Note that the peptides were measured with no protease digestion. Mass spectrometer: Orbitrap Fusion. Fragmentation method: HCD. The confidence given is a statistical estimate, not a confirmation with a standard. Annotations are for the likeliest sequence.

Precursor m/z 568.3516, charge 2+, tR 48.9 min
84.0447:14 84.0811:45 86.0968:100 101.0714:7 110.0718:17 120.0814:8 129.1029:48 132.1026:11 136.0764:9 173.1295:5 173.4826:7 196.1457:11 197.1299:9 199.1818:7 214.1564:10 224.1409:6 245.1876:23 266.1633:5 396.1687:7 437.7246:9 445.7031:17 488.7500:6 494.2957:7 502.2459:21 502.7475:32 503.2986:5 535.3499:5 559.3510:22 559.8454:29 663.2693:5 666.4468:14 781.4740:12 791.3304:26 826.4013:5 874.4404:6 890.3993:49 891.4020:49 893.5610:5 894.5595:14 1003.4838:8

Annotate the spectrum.
132.1026 -> y1+ +L, 666.4468 -> y5+, 781.4740 -> y6+ +D, 894.5595 -> y7+ +I, 535.3499 -> y4-H2O+, 224.1409 -> b2-H2O+, 494.2957 -> b8-NH3++, 101.0714 -> a1+, 214.1564 -> a2+, 559.3510 -> p-H2O++, 559.8454 -> p-NH3++, 84.0447 -> Imm-Q-NH3, 84.0811 -> Imm-K-NH3, 86.0968 -> Imm-L/I, 110.0718 -> Imm-H

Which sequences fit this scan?
- QLIDLRHKL | 98%

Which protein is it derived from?
ATP-dependent RNA helicase DDX42 (DDX42, Q86XP3), residues 231 to 239.

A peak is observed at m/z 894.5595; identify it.
Ion y7+ is the peak at m/z 894.5595: the last 7 residues (IDLRHKL), charge 1+.